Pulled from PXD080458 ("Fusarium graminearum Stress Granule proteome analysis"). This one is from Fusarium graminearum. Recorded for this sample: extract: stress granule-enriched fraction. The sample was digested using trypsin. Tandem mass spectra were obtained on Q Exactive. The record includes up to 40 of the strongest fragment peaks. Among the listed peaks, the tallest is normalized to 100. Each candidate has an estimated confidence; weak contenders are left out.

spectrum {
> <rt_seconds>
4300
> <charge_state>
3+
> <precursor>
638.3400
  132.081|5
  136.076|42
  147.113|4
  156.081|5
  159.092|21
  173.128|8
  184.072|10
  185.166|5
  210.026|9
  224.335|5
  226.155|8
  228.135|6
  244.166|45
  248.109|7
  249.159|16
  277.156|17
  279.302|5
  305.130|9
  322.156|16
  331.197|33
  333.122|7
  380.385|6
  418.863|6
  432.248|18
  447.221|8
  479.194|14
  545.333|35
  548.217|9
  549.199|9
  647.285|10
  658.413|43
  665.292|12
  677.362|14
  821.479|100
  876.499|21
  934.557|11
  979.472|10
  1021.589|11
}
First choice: WYESVLNSIYLLTSPK [0.99]
Mods: none
Mass error: -0.0 ppm
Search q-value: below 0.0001
Species: Gibberella zeae
Residues whose order the peaks leave open: W1-E3, S4-V5, L6-N7
Peak identities:
- y7, 821.479
- y2, 244.166
- y6, 658.413
- immonium Y, 136.076
- y5, 545.333
- y3, 331.197
- immonium W, 159.092
- y4, 432.248
- internal IY, 277.156
- a2, 322.156
- internal IY-CO, 249.159
- b3, 479.194
- b5, 665.292
- y9, 1021.589
- y8, 934.557
- b8, 979.472
- b5-H2O, 647.285
- b4-H2O, 548.217
- y2-H2O, 226.155
- internal LN, 228.135
- y1, 147.113